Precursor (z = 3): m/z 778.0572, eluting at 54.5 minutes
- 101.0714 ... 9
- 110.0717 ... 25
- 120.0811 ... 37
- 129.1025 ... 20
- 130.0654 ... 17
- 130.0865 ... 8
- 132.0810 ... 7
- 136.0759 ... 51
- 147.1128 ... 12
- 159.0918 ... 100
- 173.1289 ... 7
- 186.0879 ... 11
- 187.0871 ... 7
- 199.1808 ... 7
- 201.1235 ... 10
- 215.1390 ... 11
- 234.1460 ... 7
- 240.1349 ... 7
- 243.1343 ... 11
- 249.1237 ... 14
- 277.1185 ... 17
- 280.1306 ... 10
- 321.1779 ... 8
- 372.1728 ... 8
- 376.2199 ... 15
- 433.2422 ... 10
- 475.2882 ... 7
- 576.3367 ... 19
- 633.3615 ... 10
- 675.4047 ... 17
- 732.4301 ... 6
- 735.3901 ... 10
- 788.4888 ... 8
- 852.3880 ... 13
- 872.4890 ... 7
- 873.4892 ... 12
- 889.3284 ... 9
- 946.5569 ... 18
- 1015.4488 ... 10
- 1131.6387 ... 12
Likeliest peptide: FELENHFTSIEHLTEALSSK 0.90
Modifications: none
Monoisotopic mass: 2331.1383 Da
Error: +4.9 ppm
Backbone bonds with an ion: 5 of 19
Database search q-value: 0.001
Peak identities:
- 101.0714 ... 9 "none"
- 110.0717 ... 25 "Imm-H"
- 120.0811 ... 37 "Imm-F"
- 129.1025 ... 20 "y1-H2O"
- 130.0654 ... 17 "none"
- 130.0865 ... 8 "y1-NH3"
- 132.0810 ... 7 "none"
- 136.0759 ... 51 "none"
- 147.1128 ... 12 "y1"
- 159.0918 ... 100 "none"
- 173.1289 ... 7 "none"
- 186.0879 ... 11 "none"
- 187.0871 ... 7 "none"
- 199.1808 ... 7 "none"
- 201.1235 ... 10 "none"
- 215.1390 ... 11 "none"
- 234.1460 ... 7 "y2"
- 240.1349 ... 7 "none"
- 243.1343 ... 11 "none"
- 249.1237 ... 14 "a2"
- 277.1185 ... 17 "b2"
- 280.1306 ... 10 "none"
- 321.1779 ... 8 "y3"
- 372.1728 ... 8 "none"
- 376.2199 ... 15 "none"
- 433.2422 ... 10 "none"
- 475.2882 ... 7 "none"
- 576.3367 ... 19 "none"
- 633.3615 ... 10 "none"
- 675.4047 ... 17 "none"
- 732.4301 ... 6 "none"
- 735.3901 ... 10 "y7"
- 788.4888 ... 8 "none"
- 852.3880 ... 13 "none"
- 872.4890 ... 7 "none"
- 873.4892 ... 12 "none"
- 889.3284 ... 9 "none"
- 946.5569 ... 18 "none"
- 1015.4488 ... 10 "none"
- 1131.6387 ... 12 "none"

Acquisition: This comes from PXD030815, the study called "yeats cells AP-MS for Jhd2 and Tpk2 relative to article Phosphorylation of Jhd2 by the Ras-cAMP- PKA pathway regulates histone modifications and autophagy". The material is from Saccharomyces cerevisiae. Conditions of this sample: material: affinity-purified protein complexes from cell lysate; medium: YPD rich medium; time: grown to OD600 1.0; extract: anti-FLAG or IgG bead affinity purification, on-bead trypsin digest. For digestion, trypsin was used. Setup: Q Exactive HF, HCD.